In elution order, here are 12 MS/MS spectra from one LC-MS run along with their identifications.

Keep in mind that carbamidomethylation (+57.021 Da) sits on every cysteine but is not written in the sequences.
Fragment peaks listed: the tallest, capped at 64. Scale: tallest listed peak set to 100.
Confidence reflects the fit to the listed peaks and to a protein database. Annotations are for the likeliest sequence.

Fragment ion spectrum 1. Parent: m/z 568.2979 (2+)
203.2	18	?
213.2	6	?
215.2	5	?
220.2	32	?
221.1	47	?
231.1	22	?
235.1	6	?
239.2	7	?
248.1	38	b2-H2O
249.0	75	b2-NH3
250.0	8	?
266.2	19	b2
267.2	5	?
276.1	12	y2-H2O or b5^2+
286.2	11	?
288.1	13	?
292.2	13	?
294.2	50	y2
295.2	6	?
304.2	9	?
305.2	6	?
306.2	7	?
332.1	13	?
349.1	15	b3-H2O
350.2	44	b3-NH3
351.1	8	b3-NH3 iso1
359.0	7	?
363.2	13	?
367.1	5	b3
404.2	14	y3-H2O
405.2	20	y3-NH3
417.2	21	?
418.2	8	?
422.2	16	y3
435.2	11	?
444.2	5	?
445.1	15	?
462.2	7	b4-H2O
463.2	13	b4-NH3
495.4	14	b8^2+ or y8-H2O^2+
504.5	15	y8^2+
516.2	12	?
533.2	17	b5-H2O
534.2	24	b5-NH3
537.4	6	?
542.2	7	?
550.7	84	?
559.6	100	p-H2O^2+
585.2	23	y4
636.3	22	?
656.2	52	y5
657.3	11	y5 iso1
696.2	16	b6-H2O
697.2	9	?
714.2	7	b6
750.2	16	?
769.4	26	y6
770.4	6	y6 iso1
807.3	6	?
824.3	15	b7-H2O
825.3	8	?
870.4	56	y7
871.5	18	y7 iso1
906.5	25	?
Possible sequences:
- QHTIAYQFK, 0.99
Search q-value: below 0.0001; Species: Bacillus subtilis; Residues the ladder does not order: F8-K9

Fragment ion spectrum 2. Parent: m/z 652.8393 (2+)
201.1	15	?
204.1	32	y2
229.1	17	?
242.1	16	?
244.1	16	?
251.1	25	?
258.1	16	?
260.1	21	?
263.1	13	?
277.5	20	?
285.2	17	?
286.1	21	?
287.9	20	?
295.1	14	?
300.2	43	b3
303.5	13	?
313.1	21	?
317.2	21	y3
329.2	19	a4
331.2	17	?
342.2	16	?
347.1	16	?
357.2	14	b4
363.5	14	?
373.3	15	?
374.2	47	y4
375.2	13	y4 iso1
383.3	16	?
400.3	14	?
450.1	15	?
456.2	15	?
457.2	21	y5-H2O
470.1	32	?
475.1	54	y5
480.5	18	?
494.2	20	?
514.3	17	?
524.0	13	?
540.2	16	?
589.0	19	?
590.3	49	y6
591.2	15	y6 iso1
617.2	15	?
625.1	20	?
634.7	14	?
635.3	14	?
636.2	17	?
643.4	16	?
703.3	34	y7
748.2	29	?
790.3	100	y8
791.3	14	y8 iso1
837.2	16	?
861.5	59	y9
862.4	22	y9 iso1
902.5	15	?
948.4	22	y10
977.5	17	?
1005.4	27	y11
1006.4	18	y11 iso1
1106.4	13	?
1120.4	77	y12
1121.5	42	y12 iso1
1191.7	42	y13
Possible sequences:
- LADGSASLDTGLGK, 0.99
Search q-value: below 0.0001; Species: Bacillus subtilis; Residues the ladder does not order: G13-K14

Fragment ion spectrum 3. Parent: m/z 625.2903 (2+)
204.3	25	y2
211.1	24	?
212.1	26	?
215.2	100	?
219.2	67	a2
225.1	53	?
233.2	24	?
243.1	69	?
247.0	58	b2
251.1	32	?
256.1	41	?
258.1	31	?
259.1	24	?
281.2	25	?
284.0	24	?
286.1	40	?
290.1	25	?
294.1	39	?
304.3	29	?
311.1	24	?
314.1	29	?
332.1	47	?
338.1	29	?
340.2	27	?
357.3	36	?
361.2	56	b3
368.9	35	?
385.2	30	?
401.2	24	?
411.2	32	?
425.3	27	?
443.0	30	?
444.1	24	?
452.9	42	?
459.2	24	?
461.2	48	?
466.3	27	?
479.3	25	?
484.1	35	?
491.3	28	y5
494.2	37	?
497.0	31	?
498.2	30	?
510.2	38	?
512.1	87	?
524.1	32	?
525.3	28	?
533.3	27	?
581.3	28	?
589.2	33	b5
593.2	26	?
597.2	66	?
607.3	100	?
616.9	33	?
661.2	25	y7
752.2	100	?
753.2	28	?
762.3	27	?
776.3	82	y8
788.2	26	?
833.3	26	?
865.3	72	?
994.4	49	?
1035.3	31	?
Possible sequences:
- DMNIDGITADGK, 0.90
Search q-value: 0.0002; Species: Bacillus subtilis; Residues the ladder does not order: D1-M2, G6-I7, T8-D10, G11-K12

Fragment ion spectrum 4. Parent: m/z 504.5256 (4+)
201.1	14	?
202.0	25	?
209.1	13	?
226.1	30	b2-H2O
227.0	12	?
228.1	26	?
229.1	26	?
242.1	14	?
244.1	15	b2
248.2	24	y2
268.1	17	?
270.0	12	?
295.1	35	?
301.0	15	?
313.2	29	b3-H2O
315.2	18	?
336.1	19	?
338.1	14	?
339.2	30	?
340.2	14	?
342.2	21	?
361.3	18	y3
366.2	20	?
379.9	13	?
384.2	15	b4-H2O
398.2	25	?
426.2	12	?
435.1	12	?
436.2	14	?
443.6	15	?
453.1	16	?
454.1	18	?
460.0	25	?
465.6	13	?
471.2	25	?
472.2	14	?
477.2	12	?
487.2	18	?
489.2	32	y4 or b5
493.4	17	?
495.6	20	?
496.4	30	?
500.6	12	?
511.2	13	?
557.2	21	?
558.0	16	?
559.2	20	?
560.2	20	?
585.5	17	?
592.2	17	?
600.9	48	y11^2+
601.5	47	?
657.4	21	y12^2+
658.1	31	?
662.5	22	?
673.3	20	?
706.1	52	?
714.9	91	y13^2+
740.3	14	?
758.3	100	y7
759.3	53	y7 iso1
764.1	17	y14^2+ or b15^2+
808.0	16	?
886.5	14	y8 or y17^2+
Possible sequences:
- ENSASVNLSNLKPGDKLTK, 0.99
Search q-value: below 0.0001; Species: Bacillus subtilis; Residues the ladder does not order: E1-N2, S3-V6, S9-K12, P13-K16, T18-K19

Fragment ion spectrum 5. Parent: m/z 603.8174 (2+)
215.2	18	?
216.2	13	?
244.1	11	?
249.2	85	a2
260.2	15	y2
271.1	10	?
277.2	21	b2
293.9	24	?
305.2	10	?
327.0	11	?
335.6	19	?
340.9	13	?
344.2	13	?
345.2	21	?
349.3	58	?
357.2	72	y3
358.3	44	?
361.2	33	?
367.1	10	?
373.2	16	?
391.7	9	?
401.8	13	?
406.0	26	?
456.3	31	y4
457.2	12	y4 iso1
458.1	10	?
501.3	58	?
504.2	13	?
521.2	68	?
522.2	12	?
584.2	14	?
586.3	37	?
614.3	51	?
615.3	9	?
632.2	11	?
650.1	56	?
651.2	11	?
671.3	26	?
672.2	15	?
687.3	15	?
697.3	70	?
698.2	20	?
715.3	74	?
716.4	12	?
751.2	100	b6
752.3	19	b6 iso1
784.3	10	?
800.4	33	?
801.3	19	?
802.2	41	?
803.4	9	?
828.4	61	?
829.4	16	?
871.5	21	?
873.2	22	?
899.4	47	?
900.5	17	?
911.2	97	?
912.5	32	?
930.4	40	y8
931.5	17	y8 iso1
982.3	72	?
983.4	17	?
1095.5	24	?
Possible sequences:
- YLEETDVPLK, 0.99
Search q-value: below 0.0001; Species: Bacillus subtilis; Residues the ladder does not order: Y1-L2, E3-D6, L9-K10

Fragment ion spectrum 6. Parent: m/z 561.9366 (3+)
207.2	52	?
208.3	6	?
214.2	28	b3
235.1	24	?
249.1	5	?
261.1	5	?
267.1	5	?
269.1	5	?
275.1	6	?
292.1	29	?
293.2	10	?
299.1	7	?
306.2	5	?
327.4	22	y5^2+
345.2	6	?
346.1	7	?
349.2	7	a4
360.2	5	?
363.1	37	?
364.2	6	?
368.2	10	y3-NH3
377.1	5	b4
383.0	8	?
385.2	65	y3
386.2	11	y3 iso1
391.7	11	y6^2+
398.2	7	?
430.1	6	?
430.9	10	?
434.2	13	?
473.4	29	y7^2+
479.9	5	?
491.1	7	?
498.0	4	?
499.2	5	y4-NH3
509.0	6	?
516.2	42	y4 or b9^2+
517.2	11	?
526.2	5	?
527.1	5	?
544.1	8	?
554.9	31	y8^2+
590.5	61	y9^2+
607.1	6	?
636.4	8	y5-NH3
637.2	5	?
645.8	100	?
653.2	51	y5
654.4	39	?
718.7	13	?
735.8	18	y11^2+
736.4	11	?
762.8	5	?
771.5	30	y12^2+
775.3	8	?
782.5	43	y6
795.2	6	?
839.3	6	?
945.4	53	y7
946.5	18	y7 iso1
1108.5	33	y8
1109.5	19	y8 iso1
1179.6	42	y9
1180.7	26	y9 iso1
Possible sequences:
- AAAYQAYYEHMPLR, 0.99
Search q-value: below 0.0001; Species: Bacillus subtilis; Residues the ladder does not order: H10-M11, P12-R14

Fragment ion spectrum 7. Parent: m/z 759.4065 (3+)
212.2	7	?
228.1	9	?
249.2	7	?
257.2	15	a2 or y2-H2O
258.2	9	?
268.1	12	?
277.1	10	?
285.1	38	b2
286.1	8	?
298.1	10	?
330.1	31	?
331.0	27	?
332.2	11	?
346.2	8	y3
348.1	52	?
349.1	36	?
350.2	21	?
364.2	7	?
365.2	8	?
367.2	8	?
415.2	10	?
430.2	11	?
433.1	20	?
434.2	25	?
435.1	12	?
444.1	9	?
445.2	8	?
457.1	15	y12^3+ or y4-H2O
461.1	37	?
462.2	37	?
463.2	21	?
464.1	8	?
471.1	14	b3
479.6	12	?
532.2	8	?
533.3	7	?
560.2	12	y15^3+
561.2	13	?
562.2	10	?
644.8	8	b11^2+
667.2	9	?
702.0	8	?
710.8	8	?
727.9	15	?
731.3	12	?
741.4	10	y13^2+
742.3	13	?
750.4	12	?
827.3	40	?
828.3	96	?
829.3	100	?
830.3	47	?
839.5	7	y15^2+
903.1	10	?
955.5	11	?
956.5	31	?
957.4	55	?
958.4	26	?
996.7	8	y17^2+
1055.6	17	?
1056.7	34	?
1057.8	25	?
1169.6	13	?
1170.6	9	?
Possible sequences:
- FHWKPVLGVHSLVWDEAQK, 0.90
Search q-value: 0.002; Species: Bacillus subtilis; Residues the ladder does not order: F1-H2, P5-V6, L7-S11, L12-E16, A17-K19

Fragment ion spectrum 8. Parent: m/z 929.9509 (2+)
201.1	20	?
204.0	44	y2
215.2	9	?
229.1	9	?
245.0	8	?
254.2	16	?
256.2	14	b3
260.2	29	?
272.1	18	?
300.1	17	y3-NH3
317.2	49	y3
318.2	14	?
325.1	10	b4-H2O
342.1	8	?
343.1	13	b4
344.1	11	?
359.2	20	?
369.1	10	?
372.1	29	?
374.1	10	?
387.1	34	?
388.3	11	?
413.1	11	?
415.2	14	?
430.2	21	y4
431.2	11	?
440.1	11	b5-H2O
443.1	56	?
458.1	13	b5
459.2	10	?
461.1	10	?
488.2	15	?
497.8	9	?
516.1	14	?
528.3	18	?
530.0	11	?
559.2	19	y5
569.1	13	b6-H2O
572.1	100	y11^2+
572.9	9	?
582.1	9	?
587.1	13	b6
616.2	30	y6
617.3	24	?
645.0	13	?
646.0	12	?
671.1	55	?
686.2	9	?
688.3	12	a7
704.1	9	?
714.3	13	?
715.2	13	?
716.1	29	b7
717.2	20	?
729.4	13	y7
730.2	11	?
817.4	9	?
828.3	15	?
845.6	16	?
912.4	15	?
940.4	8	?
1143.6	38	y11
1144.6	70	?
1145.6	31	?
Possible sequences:
- APSSDEEPSTEIGEILGK, 0.99
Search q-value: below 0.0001; Species: Bacillus subtilis; Residues the ladder does not order: A1-S3, P8-E11, G17-K18

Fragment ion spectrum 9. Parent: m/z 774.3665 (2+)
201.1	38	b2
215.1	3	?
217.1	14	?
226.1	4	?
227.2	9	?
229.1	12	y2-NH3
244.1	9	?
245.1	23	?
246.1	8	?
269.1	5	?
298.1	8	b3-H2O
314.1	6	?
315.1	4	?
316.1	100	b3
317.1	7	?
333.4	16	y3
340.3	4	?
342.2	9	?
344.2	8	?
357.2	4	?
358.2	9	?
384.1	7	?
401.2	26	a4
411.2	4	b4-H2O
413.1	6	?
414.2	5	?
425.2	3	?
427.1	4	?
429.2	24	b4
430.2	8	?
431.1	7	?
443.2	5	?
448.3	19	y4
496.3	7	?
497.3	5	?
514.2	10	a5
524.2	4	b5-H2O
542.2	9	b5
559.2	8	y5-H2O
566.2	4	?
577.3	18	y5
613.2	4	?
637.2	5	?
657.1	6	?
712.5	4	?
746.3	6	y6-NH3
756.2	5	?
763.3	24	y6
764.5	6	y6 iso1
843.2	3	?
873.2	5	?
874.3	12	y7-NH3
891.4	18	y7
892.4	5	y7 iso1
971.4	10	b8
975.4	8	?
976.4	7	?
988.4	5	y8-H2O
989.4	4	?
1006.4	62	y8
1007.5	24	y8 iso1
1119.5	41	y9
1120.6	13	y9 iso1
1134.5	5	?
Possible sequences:
- AEDLLDQWEDSVK, 0.99
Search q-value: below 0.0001; Species: Bacillus subtilis; Residues the ladder does not order: A1-E2, S11-K13

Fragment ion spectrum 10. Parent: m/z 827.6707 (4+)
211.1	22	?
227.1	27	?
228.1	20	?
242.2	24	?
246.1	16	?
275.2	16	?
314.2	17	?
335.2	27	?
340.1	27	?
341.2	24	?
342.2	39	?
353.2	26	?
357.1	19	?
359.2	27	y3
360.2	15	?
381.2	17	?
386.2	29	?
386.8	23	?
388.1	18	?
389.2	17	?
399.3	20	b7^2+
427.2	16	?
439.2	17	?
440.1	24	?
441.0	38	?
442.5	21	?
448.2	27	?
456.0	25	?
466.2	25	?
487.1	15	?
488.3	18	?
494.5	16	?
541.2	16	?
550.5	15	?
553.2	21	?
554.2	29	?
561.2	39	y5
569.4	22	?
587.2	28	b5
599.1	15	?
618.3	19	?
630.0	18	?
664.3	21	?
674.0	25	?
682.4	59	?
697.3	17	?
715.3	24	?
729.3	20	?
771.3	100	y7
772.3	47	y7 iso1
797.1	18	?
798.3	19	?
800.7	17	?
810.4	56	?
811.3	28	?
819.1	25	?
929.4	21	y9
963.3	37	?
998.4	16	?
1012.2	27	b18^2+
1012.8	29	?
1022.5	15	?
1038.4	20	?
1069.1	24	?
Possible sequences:
- KETDLPIMLNVSMHEQGVLQDGTPLSDALR, 0.90
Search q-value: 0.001; Species: Bacillus subtilis; Residues the ladder does not order: K1-L5, P6-I7, M8-V18, L19-D21, G22-T23, P24-L25, S26-D27, A28-R30

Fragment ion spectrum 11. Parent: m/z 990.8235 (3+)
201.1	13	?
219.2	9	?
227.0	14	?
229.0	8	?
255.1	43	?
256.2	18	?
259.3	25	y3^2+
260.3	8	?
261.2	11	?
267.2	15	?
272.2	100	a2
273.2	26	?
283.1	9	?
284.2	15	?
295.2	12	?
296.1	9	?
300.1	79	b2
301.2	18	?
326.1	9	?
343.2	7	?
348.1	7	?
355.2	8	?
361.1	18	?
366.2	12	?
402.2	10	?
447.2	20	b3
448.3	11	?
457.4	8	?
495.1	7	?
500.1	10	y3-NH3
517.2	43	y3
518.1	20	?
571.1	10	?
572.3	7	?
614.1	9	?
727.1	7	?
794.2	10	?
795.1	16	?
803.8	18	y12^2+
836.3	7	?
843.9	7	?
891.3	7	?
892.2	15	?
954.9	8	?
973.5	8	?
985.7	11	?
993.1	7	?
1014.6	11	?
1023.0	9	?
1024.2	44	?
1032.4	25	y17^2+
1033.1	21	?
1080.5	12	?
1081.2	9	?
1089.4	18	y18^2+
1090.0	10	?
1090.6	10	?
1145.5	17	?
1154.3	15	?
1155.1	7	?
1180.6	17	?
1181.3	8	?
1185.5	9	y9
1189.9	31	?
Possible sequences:
- WLFFAENPSSADTYRETIIPDWRR, 0.90
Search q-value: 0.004; Species: Bacillus subtilis; Residues the ladder does not order: W1-L2, F4-E6, P8-D12, T13-R15, E16-D21, W22-R24

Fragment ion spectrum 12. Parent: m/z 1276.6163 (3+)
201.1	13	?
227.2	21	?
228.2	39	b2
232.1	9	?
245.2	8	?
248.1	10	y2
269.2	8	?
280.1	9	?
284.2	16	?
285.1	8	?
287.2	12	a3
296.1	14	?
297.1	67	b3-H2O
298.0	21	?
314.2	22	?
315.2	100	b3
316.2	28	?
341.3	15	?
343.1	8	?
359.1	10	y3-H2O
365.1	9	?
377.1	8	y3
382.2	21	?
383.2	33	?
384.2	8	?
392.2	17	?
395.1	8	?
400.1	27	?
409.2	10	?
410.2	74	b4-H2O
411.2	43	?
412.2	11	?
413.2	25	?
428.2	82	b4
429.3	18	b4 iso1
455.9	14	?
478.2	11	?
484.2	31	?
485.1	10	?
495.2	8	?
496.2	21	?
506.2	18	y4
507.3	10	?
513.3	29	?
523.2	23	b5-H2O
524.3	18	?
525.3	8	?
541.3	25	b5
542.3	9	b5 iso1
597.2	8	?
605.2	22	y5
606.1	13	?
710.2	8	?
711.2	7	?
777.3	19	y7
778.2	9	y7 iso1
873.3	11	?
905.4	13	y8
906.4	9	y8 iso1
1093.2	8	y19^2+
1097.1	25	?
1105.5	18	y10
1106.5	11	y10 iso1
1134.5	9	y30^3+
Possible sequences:
- LNSLLPADEAPEYTEGYEGFYHLLSIQGDVEETK, 0.90
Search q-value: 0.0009; Species: Bacillus subtilis; Residues the ladder does not order: L1-N2, P6-E15, G16-L24, S25-I26, G28-D29, T33-K34

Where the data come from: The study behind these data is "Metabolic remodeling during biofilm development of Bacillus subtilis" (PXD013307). In terms of species, the sample is from Bacillus subtilis subsp. subtilis NCIB 3610 = ATCC 6051 = DSM 10. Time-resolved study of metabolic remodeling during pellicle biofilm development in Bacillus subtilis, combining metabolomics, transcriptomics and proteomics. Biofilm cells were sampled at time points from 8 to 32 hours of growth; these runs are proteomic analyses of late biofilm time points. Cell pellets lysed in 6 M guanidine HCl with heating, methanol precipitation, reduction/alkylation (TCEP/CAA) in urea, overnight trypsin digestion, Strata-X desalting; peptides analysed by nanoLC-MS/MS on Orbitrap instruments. Recorded for this sample: strain: NCIB 3610; material: pellicle biofilm cells; time: 32 h. Protein digestion was performed with trypsin. Spectra were acquired by HCD fragmentation. Fragment masses are of low resolution, good to about 0.5 m/z.